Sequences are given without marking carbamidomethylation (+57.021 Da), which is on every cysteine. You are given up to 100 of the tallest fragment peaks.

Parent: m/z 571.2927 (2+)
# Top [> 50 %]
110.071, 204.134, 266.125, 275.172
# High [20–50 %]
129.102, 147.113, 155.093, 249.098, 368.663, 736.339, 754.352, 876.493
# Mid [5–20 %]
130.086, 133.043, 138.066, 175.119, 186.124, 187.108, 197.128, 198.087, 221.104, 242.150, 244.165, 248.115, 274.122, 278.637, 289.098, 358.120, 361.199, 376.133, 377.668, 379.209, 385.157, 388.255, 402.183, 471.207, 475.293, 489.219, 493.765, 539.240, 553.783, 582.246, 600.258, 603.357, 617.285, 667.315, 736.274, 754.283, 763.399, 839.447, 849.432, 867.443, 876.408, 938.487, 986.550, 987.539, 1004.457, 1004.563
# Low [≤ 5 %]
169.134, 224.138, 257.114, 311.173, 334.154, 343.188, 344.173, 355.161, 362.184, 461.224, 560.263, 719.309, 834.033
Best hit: HQLCQSLAGK
Match probability: 99%
Formula: C47H80N16O15S; Monoisotopic mass: 1140.5710 Da; Error: -0.1 ppm; Share of listed intensity explained: 59%; Protein match: Dihydropteridine reductase (QDPR, P09417); Taxon: Homo sapiens; Observed mass: 1140.571 Da; Order taken from the database: H1-Q2
Fragment ions:
imm H	110.071
y1-H2O+	129.102
y1-NH3+	130.086
imm C(cam)	133.043
y1+	147.113
y2-H2O+	186.124
y2-NH3+	187.108
y2+	204.134
internal QL	242.150
b2-H2O+	248.115
b2-NH3+	249.098
b2+	266.125
internal LC	274.122
y3+	275.172
internal CQ	289.098
b5++	334.154
b3-H2O+	361.199
b3-NH3+	362.184
b6-H2O++	368.663
b6++	377.668
b3+	379.209
y4+	388.255
internal QLC	402.183
b4+	539.240

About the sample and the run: The origin of the sample is Homo sapiens. Recorded for this sample: clinical group: histologically normal; time: adult; material: frontal cortex; extract: basic reversed-phase peptide fractionation; method: basic reversed-phase fractionation, LTQ Orbitrap Elite; fraction: 14. Fragmentation method: HCD.